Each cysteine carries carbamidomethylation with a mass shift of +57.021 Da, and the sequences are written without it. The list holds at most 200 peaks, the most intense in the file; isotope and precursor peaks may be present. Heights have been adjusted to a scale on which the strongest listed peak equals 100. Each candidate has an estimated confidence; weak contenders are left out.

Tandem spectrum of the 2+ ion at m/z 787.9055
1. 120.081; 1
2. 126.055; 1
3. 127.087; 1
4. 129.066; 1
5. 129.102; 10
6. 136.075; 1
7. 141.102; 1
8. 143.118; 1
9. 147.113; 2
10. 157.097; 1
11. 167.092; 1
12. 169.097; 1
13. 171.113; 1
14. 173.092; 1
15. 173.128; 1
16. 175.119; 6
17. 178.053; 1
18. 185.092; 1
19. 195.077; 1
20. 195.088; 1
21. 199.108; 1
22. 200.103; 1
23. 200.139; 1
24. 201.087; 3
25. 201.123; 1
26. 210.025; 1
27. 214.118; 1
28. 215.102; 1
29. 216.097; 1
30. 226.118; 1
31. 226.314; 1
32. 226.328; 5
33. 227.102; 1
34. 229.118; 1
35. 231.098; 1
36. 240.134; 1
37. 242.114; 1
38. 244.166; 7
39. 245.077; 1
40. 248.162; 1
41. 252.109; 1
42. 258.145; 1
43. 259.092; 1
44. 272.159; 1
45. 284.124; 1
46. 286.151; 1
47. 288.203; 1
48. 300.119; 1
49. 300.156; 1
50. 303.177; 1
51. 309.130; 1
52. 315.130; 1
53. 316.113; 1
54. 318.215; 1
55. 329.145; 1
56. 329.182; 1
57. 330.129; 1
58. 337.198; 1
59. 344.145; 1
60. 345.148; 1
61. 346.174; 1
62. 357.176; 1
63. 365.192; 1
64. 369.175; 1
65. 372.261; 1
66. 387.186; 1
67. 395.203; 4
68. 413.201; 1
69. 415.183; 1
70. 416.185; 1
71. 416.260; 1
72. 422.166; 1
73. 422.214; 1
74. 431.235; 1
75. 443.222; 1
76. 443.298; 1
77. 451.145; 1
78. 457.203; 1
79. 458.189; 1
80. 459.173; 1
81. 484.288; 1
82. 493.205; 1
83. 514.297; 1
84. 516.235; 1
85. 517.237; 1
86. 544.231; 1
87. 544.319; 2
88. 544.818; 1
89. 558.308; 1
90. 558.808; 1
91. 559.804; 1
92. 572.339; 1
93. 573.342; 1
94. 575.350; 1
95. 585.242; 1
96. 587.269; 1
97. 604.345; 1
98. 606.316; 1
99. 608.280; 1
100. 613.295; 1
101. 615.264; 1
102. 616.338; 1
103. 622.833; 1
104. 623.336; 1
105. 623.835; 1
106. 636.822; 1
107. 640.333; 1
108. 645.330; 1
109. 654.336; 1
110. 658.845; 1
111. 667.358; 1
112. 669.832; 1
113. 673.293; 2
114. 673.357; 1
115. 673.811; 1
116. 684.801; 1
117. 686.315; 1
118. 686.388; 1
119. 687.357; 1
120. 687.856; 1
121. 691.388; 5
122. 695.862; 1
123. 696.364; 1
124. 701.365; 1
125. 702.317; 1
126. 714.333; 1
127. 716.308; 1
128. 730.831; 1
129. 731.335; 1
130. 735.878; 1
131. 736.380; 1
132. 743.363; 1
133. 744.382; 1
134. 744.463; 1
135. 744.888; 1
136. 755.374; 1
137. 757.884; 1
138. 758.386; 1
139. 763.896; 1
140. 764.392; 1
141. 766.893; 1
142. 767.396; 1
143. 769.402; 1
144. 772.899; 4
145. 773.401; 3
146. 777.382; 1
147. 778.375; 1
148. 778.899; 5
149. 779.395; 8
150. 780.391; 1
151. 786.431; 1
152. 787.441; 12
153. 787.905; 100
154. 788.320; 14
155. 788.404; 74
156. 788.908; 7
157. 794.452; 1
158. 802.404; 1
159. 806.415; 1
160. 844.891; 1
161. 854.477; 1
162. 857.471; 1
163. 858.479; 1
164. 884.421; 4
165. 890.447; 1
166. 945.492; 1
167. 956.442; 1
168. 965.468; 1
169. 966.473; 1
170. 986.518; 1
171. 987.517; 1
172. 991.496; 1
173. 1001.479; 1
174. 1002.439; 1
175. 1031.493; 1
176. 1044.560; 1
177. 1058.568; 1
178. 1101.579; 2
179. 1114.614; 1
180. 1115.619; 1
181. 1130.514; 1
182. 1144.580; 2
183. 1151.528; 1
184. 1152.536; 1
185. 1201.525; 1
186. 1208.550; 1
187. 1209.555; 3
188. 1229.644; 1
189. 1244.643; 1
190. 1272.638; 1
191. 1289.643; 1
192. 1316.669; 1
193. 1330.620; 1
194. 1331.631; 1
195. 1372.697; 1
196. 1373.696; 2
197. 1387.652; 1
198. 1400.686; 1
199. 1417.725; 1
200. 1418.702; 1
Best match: SPGSQGVRDFIQQR
Assignment confidence: 99%
Precursor error: +0.2 ppm; Share of listed intensity explained: 64%; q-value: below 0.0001; Precursor neutral mass: 1573.796 Da
Annotated peaks: 787.905 [precursor^2], 788.404 [precursor^2 M+1], 779.395 [precursor-NH3^2], 788.908 [precursor^2 M+2], 175.119 [y1], 778.899 [precursor-H2O^2], 691.388 [y5], 884.421 [b9], 544.319 [y4], 1101.579 [y9-NH3], 1373.696 [y12-NH3], 1144.580 [b11], 735.878 [y13-NH3^2], 157.097 [a2], 695.862 [y12^2], 1400.686 [b13], 1272.638 [b12], 806.415 [y6], 696.364 [y12^2 M+1], 286.151 [y2-NH3], 945.492 [y7-NH3], 185.092 [b2], 736.380 [y13-NH3^2 M+1], 242.114 [b3], 431.235 [y3], 120.081 [imm F], 1372.697 [y12-H2O], 769.402 [b8], 1031.493 [b10], 1244.643 [a12], 1229.644 [y10-NH3], 303.177 [y2], 623.835 [y10^2], 744.382 [y13^2], 329.145 [b4], 1316.669 [y11-NH3], 667.358 [y11^2], 214.118 [a3], 559.804 [y9^2], 636.822 [b12^2], 457.203 [b5], 744.888 [y13^2 M+1], 613.295 [b7], 1044.560 [y8-NH3]

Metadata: The sample derives from Rattus norvegicus. The sample: strain: Brown Norway; material: visual cortex. The proteins were cleaved with trypsin. The measurements were made on Orbitrap Exploris 480.